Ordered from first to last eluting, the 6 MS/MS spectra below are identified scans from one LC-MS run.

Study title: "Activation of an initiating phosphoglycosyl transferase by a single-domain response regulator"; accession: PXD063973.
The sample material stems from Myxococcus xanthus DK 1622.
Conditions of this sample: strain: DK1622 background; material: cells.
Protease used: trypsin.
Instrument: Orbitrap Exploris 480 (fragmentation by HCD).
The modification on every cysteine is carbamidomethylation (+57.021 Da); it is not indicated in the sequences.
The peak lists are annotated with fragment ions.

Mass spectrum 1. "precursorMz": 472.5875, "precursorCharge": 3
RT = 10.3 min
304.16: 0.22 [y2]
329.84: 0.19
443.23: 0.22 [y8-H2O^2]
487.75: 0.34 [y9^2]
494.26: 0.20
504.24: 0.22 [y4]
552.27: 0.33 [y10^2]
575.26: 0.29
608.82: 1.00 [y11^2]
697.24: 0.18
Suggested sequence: AKLEAEAAKAEER
Assignment confidence: 90%
Backbone bonds with an ion: 5 of 12 | Source protein: Uncharacterized protein (MXAN_1142, Q1DD71) | Location: 413-425

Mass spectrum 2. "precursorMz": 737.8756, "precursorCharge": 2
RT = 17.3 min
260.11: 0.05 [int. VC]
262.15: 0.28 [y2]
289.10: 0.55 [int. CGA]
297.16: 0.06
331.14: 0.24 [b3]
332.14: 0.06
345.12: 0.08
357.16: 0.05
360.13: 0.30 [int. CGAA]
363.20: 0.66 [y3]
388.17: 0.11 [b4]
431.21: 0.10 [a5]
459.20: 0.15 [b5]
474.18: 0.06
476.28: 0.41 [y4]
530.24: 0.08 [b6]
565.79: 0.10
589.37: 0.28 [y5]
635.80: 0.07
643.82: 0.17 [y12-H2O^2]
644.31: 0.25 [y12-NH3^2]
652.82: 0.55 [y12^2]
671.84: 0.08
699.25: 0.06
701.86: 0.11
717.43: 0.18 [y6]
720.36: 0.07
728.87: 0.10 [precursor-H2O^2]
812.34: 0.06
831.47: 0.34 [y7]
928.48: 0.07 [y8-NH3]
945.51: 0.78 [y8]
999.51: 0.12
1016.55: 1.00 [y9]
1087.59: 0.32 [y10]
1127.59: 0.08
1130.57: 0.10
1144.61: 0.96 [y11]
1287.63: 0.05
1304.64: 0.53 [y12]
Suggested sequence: AVCGAANNQLLTSR
Assignment confidence: 99%
Backbone bonds with an ion: 11 of 13 | Source protein: Glu/Leu/Phe/Val dehydrogenase family protein (MXAN_1074, Q1DDD9) | Location: 253-266

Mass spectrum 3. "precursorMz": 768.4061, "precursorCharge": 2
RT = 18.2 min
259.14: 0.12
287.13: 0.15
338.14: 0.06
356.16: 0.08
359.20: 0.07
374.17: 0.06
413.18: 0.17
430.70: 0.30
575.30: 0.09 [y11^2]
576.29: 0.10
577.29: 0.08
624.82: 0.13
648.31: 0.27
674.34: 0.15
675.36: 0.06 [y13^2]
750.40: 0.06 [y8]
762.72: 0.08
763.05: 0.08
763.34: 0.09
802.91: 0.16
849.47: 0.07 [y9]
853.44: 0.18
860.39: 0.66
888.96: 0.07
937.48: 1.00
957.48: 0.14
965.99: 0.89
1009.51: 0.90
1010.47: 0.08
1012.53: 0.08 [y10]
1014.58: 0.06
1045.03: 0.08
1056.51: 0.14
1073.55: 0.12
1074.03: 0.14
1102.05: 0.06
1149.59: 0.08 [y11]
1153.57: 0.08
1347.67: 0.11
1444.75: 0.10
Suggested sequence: SVTVHYVGTLTSGSK
Assignment confidence: 90%
Backbone bonds with an ion: 5 of 14 | Source protein: Peptidyl-prolyl cis-trans isomerase (MXAN_6849, Q1CXA7) | Location: 21-35
Probably co-isolated: TGGASGPATTRPPPPVPDSAMPSR [z=3] - 287.13 (b4), 359.20 (y3), 374.17 (b5), 648.31 (y6), 763.34 (y7), 860.39 (y8), 957.48 (b11), 1056.51 (y10), 1153.57 (y11), 1347.67 (y13), 1444.75 (b16)

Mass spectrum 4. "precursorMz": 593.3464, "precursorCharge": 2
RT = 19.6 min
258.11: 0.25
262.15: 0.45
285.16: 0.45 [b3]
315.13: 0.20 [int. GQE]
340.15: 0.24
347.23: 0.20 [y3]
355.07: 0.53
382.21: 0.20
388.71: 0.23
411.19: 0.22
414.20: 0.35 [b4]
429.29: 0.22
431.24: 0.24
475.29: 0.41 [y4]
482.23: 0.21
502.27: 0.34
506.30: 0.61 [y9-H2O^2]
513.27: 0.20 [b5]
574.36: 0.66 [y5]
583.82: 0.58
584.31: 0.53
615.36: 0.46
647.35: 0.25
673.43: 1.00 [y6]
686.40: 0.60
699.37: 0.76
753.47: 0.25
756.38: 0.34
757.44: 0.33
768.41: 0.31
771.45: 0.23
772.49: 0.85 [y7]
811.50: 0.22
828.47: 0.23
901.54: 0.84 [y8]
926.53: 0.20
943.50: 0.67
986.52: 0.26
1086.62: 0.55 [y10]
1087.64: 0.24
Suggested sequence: VGQEVVVQISK
Assignment confidence: 99%
Backbone bonds with an ion: 7 of 10 | Source protein: Ribonuclease, Rne/Rng family (MXAN_5640, Q1D0P4) | Location: 365-375

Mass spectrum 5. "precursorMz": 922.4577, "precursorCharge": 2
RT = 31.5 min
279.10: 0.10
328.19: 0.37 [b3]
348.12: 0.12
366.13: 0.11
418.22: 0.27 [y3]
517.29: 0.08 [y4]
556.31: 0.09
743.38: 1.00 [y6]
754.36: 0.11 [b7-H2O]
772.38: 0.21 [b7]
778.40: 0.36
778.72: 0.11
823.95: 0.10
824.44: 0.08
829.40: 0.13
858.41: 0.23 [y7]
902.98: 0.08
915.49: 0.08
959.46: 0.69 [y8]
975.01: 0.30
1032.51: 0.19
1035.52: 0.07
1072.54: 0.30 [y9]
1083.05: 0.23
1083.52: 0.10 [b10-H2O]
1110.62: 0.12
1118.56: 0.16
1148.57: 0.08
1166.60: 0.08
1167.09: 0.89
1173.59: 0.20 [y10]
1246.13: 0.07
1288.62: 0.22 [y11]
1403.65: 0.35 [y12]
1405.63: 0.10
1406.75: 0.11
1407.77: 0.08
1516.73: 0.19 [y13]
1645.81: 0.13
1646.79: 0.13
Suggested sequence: VVELDDTITDPEVWGR
Assignment confidence: 99%
Backbone bonds with an ion: 10 of 15 | Source protein: nitrite reductase (cytochrome; ammonia-forming) (MXAN_2209, Q1DA92) | Location: 51-66

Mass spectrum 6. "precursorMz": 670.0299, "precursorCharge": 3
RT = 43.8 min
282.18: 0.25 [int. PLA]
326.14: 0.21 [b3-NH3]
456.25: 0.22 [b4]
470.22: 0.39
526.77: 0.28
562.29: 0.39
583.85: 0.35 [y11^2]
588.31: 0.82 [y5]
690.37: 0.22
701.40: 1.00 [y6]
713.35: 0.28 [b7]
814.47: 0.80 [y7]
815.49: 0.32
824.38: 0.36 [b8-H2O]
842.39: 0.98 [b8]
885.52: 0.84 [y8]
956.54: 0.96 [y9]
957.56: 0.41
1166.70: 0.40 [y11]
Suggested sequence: QVDIADAEPLAALLNEVAR
Assignment confidence: 90%
Backbone bonds with an ion: 8 of 18 | Source protein: Non-ribosomal peptide synthase/polyketide synthase (MXAN_4299, Q1D4E9) | Location: 2643-2661